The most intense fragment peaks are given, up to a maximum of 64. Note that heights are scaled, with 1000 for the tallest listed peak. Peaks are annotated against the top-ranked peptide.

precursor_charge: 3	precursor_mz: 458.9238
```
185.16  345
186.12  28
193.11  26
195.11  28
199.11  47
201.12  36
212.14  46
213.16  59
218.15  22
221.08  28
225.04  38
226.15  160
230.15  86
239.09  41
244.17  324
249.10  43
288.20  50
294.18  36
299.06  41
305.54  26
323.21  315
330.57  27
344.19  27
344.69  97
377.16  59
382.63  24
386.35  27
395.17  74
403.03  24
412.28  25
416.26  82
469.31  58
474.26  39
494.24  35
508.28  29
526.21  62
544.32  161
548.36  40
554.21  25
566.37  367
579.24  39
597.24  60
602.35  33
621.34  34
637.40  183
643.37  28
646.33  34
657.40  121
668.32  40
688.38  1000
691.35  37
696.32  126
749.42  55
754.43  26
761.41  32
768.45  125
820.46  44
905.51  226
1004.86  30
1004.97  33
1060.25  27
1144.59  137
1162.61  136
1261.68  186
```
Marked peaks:
566.37  y5
185.16  a2
244.17  y2
323.21  internal PPK
905.51  y8
1261.68  y11
637.40  y6
226.15  y2-H2O
1144.59  y10-H2O
1162.61  y10
768.45  y7
395.17  internal EQH
526.21  internal EQHM
213.16  b2
377.16  internal EQH-H2O
469.31  y4
494.24  internal VEQH
Proposed sequence: LVEQHMAPPKPK
Estimated confidence: high
Modified residues: none
Molecular formula: C62H103N17O16S
Theoretical neutral mass: 1373.7489 Da
Precursor mass error: +0.5 ppm
Explained intensity: 48%
Cleavages seen: 8 of 11
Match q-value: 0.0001
Species: Saccharomyces cerevisiae
Neutral mass: 1373.750 Da

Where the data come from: Sample: Saccharomyces cerevisiae. Sample details: material: affinity pull-down eluate. Proteolysis was carried out with trypsin. Which instrument? Orbitrap Fusion Lumos. Where isotope peaks gave a fragment's charge, it was converted to its singly charged m/z.